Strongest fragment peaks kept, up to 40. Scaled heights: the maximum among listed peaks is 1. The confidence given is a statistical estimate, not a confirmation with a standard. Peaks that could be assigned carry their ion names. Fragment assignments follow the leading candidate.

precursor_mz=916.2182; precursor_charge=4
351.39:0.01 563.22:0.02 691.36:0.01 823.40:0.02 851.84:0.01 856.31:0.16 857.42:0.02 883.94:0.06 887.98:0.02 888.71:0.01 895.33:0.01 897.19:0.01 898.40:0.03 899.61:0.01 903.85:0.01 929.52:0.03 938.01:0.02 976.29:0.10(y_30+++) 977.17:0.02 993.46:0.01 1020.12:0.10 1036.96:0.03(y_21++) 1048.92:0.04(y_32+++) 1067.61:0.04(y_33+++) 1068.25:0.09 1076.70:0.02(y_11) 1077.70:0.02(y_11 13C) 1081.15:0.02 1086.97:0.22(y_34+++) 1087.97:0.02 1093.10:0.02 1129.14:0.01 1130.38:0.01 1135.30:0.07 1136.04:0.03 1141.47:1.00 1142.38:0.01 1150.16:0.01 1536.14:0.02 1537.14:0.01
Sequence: IQYGGSMNAGNAAELLSKPDIDGGLIGGASLKPDFGK
Confidence: good, 90%
PTMs: none | Molecular formula: C160H257N43O53S | Error: -0.6 ppm | Explained intensity: 19% | Cleavages seen: 6 of 36 | From protein: Triosephosphate isomerase (tpiA, A0A1M6EEZ5) | Location: 208-244 | Species: Butyrivibrio fibrisolvens

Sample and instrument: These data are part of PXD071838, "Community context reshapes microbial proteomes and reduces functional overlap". Protease: trypsin. MS2 fragmentation method: CID. Expect fragment mass errors of up to 0.5 m/z.